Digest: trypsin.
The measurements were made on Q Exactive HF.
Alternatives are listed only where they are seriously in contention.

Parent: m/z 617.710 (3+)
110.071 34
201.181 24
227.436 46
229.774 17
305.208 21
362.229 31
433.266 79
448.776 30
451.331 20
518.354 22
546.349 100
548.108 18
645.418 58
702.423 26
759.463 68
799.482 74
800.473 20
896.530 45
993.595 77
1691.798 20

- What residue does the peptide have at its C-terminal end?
  Arginine, i.e. R.

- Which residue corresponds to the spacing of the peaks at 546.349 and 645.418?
  Delta = 99.069; match: valine (V) (residue mass 99.068).

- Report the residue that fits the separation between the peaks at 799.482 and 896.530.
  Gap of 97.048 observed, consistent with residue mass 97.053 for proline (P).

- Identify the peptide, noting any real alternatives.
  * [iTRAQ8plex]-GALVNVPPPFLGLPR (99%)

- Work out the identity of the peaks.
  {"702.42": "y6", "799.48": "y7", "896.53": "y8", "448.78": "y8++", "993.60": "y9", "362.23": "b1", "433.27": "b2", "546.35": "b3", "645.42": "b4", "759.46": "b5", "518.35": "a3", "305.21": "whole tag"}

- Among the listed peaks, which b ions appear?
  b1, b2, b3, b4 and b5.

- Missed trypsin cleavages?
  None present.

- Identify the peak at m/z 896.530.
  You are looking at y8 at m/z 896.530, which corresponds to the last 8 residues (PPFLGLPR), charge 1+.

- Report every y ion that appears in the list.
  y6, y7, y8 and y9.